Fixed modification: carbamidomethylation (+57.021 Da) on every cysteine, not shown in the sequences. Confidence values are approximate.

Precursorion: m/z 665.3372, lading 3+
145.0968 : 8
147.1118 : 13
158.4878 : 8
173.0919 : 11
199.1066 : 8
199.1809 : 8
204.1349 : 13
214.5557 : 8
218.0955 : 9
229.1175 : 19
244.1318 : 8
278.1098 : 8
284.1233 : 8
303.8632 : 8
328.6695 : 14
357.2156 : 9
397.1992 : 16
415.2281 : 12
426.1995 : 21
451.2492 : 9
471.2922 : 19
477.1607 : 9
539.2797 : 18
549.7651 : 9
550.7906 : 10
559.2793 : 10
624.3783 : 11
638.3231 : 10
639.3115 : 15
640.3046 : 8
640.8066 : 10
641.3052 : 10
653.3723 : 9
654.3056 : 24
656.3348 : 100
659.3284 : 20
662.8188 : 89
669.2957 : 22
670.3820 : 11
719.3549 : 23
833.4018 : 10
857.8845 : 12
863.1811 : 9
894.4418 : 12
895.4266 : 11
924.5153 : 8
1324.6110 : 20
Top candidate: EAKDLLPEGFTHPGSPNGK, firm
Modified residues: none
Calculated mass: 1992.9905 Da
Precursor error: -0.4 ppm
Intensity explained: 72%
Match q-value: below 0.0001
Protein: Isoleucine--tRNA ligase (ileS, A0ABM5LW45)
Location: 498-516
Neutral mass: 1992.990 Da
Stretches of unproven order: E1-K3, D4-L5, P7-E8, G9-F10, G14-S15, P16-N17
Ions assigned: 656.3348: y7, 662.8188: y13++, 654.3056: y13-NH3++, 719.3549: y14++, 669.2957: PEGFTH internal, 426.1995: b4-H2O, 659.3284: prec-H2O+++, 1324.6110: y13, 229.1175: DL internal, 539.2797: b5-H2O, 397.1992: y8++, 639.3115: y7-NH3, 328.6695: y7++, 147.1118: y1, 204.1349: y2, 894.4418: y9, 415.2281: y4, 670.3820: b6, 173.0919: a2, 638.3231: y7-H2O, 550.7906: b10++, 833.4018: y16++, 559.2793: y6, 549.7651: y11++, 284.1233: PEG internal

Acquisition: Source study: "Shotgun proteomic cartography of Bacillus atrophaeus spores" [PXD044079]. Species sampled: Bacillus atrophaeus ATCC 9372. Sample details: strain: ATCC 9372; material: spores; extract: SDS-PAGE single band, trypsin digest. Cleaved with trypsin. Data acquired on Q Exactive HF.